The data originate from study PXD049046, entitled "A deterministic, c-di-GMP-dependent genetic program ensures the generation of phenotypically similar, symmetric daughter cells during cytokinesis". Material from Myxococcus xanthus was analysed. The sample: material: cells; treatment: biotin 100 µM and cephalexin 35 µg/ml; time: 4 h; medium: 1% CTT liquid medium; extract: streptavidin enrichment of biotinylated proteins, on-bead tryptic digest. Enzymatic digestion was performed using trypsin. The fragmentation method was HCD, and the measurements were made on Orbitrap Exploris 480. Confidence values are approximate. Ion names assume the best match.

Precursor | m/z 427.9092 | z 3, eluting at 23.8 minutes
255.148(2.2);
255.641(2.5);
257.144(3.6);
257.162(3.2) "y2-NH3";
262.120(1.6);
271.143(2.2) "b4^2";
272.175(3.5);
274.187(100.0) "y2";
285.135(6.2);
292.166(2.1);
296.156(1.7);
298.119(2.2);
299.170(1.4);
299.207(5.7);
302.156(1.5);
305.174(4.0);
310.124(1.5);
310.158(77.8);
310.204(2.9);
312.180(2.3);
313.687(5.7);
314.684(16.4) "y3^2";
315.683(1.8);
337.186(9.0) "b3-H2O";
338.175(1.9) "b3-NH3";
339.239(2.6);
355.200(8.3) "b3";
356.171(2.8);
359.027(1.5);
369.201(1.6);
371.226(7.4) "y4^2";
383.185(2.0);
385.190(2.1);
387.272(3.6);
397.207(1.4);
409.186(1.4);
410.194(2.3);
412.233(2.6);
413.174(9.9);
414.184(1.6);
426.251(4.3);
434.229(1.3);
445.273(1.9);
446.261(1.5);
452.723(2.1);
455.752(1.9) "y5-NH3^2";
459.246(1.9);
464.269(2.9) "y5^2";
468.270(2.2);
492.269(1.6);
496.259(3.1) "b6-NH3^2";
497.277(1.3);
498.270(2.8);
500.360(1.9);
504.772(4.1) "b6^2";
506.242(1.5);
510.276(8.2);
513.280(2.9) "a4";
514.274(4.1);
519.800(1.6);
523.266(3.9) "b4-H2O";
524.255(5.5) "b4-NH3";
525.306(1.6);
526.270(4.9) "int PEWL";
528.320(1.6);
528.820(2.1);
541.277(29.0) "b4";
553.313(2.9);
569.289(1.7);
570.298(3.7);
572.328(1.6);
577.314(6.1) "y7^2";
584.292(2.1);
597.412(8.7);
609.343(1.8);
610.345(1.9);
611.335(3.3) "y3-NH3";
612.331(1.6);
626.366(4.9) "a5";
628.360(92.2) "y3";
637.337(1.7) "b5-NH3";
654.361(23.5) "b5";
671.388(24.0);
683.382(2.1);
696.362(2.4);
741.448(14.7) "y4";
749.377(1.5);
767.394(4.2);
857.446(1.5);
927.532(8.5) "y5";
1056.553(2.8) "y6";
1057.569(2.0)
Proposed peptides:
1) KPEWLK[+226.0776]VR - 90%
Modifications: biotinylation on K6
Formula: C60H96N16O13S
Precursor error: -0.4 ppm
Explained intensity: 57%
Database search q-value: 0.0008
Precursor neutral mass: 1280.706 Da
Order not shown by the fragments: V7-R8